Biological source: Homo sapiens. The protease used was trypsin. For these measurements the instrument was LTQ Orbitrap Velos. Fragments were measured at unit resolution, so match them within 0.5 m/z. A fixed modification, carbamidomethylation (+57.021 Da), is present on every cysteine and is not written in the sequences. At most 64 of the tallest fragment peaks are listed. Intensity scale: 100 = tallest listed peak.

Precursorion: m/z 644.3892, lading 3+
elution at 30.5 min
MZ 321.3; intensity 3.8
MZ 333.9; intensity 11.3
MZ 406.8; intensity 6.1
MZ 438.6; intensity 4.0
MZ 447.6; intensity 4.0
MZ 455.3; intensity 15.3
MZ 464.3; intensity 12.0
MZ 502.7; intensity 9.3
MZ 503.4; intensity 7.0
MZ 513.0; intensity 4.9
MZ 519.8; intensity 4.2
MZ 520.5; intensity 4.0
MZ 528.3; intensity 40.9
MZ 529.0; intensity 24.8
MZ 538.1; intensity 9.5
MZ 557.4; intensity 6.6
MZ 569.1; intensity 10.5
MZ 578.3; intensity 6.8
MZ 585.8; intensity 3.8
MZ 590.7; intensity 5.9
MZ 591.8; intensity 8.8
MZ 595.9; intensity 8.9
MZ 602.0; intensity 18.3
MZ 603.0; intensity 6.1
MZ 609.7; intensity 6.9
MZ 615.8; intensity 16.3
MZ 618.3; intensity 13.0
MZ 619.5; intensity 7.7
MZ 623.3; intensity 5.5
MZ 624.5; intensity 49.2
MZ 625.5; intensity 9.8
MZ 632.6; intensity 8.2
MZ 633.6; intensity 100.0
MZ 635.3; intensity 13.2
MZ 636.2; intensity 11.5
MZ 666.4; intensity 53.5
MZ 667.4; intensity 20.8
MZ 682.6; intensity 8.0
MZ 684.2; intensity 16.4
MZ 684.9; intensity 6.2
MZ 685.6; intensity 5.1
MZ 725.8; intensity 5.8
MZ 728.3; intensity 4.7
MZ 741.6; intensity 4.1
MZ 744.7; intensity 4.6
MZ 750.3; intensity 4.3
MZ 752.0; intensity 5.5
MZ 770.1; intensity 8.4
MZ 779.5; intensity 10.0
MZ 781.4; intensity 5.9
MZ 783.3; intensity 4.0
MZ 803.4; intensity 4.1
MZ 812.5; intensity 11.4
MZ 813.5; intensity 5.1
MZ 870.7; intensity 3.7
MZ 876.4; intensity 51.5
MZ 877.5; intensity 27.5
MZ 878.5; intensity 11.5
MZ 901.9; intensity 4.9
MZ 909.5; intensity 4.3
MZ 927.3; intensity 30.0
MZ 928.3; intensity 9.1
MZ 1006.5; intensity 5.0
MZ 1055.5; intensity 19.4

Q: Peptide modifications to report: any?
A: No modifications to list.

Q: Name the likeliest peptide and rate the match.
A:
1) KGLRNDKDKPLPPLLAR	99%

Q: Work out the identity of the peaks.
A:
666.4,y6
779.5,y7
876.4,y8
438.6,y8++
502.7,y9++
624.5,y11++
901.9,y16++
602.0,y16+++
684.2,b6
812.5,b7
927.3,b8
464.3,b8++
1055.5,b9
528.3,b9++
633.6,b11++
333.9,y6++ or b6-H2O++
569.1,y5 or b5
667.4,y6 isotope
813.5,b7 isotope
877.5,y8 isotope
928.3,b8 isotope

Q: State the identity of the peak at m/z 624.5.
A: It is y11++ at m/z 624.5: the last 11 residues (KDKPLPPLLAR), charge 2+.

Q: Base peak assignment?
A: The signal at m/z 633.6 is annotated b11++: the first 11 residues (KGLRNDKDKPL), charge 2+.